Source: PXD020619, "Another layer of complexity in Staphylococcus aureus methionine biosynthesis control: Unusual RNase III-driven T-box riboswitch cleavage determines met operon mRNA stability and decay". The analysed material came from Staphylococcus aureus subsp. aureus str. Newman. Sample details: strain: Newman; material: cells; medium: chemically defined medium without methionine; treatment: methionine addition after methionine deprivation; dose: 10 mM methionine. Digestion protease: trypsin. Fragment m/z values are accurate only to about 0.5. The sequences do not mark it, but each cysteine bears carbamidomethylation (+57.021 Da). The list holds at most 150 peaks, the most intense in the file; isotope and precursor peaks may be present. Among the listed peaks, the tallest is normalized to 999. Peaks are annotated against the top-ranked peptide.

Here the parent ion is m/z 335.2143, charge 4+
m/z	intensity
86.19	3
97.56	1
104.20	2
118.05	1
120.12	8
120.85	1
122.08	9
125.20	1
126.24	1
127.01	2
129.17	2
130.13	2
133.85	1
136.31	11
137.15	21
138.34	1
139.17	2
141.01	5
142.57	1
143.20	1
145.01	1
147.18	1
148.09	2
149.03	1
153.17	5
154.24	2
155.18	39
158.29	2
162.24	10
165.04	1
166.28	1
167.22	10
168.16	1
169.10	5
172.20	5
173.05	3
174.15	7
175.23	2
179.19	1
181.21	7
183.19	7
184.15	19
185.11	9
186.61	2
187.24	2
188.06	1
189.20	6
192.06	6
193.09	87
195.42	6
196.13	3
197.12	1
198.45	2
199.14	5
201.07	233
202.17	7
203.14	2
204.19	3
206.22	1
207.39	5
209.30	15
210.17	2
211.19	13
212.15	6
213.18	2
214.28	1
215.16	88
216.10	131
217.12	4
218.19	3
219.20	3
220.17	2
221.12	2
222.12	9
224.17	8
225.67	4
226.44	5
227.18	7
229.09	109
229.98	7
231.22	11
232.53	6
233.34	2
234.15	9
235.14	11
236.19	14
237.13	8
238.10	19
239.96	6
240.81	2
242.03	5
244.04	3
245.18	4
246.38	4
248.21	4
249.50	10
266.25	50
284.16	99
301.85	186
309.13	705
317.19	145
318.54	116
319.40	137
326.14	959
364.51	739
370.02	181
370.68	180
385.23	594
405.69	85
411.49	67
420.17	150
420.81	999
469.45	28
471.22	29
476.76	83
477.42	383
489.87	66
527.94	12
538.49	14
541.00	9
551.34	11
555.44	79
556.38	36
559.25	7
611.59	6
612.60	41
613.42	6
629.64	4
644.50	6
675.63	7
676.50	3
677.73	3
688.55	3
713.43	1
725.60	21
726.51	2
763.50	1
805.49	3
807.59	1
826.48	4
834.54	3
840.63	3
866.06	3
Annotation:
y1: 155.18
y2: 284.16
y3: 385.23
y3^2: 193.09
y9^2: 555.44
y9^3: 370.68
b2: 229.09
b7^2: 420.81
b8^2: 477.42
b8^3: 318.54
y1-H2O: 137.15
y2-H2O: 266.25
y8-H2O^2: 489.87
a2: 201.07
Proposed peptide: DILK[Label:13C(6)15N(2)]R[Label:13C(6)15N(4)]PVITEK[Label:13C(6)15N(2)]
Conf.: secure, 99%
Mods: a heavy SILAC label on K4, a heavy SILAC label on R5 and a heavy SILAC label on K11
Chemical formula: C41[13C]18H106N8[15N]8O17
Calculated monoisotopic mass: 1336.8289 Da
Precursor error: -0.6 ppm
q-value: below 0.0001
Residues the ladder does not order: D1-I2, L3-V7